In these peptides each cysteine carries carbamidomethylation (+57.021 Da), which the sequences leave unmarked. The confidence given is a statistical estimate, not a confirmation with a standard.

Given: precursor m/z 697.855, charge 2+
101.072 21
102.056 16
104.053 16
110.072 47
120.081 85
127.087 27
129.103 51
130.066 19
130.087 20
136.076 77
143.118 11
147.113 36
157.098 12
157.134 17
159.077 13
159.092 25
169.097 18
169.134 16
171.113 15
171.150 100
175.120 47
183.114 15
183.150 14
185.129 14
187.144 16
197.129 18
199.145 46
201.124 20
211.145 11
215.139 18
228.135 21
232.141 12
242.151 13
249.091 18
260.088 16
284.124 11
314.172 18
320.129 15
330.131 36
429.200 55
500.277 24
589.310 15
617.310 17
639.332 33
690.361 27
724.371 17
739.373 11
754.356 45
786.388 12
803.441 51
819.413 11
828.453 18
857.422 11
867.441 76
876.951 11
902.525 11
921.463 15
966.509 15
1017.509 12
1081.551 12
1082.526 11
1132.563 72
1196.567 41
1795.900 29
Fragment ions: 171.150 (a2) | 120.081 (immonium F) | 867.441 (y7) | 1132.563 (y10-64) | 429.200 (b4) | 803.441 (y7-64) | 175.120 (y1) | 199.145 (b2) | 754.356 (y6) | 1196.567 (y10) | 330.131 (internal VDD) | 639.332 (y5) | 690.361 (y6-64) | 314.172 (b3) | 104.053 (immonium M) | 966.509 (y8) | 232.141 (y2)
Proposed peptides: {"VVDDVIDFM(ox)LGR": "99%"}
Mods: oxidation on M9; Intensity explained: 46%; Precursor neutral mass: 1393.695 Da

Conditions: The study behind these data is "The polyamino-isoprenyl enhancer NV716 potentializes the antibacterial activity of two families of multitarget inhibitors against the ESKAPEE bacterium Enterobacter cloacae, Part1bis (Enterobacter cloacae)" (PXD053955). The specimen is from Enterobacter cloacae. Sample conditions: strain: ATCC 23355; material: cell lysate; extract: streptavidin enrichment of click-labelled proteins. The digest was prepared with trypsin. Note that the instrument was Q Exactive Plus. Where isotope peaks gave a fragment's charge, it was converted to its singly charged m/z.